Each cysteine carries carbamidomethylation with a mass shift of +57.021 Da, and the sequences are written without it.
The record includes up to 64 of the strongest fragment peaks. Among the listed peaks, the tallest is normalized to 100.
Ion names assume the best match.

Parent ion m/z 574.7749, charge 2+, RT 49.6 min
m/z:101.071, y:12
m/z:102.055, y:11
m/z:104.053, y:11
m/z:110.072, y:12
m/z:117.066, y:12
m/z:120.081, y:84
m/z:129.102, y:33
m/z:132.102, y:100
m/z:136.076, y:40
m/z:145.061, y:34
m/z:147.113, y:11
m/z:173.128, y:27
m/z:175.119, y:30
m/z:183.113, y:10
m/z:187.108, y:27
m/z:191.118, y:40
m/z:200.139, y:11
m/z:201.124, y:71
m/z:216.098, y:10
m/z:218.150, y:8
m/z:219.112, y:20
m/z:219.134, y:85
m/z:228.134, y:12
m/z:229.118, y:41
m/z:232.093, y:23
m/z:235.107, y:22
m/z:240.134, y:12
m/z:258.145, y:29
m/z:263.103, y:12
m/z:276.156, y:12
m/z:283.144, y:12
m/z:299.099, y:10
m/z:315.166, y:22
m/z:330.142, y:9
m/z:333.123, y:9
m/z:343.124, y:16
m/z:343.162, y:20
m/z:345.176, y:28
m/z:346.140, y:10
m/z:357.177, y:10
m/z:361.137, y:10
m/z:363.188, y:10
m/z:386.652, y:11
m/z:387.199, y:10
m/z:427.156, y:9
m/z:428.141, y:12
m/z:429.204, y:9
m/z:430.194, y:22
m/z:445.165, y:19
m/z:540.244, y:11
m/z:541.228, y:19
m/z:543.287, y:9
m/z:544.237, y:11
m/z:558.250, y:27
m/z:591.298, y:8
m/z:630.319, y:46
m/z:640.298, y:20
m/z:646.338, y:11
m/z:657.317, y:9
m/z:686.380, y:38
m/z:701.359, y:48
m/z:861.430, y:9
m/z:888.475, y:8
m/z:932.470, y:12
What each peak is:
132.102 y1
219.134 y2
276.156 y3
363.188 y4
591.298 y6
229.118 b2
343.162 b3
430.194 b4
558.250 b5
657.317 b6
258.145 y3-H2O
345.176 y4-H2O
540.244 b5-H2O
541.228 b5-NH3
640.298 b6-NH3
201.124 a2
315.166 a3
117.066 internal SG-CO
145.061 internal SG
200.139 internal QV-CO
216.098 internal SQ
228.134 internal QV
232.093 internal SGS
330.142 internal NSQ
357.177 internal QVE
361.137 internal ESGS
445.165 internal DNSQ
101.071 immonium Q
102.055 immonium E
ID: IDNSQVESGSL (confidence 99%)
Elemental formula: C46H77N13O21
Theoretical neutral mass: 1147.5357 Da
Error: -0.4 ppm
Explained intensity: 50%
Bonds covered: 9 of 10
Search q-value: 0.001
Protein match: Calreticulin (CALR, P27797)
Position in protein: 186-196
Species: Homo sapiens
Precursor neutral mass: 1147.535 Da

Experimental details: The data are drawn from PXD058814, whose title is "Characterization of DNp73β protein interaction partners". Species: Homo sapiens. The sample: strain: Saos-2; material: cells; genotype: adenoviral overexpression of DNp73beta; extract: co-immunoprecipitate. Proteins were subjected to digestion with trypsin. Instrument used: Q Exactive HF. Fragmentation used: HCD.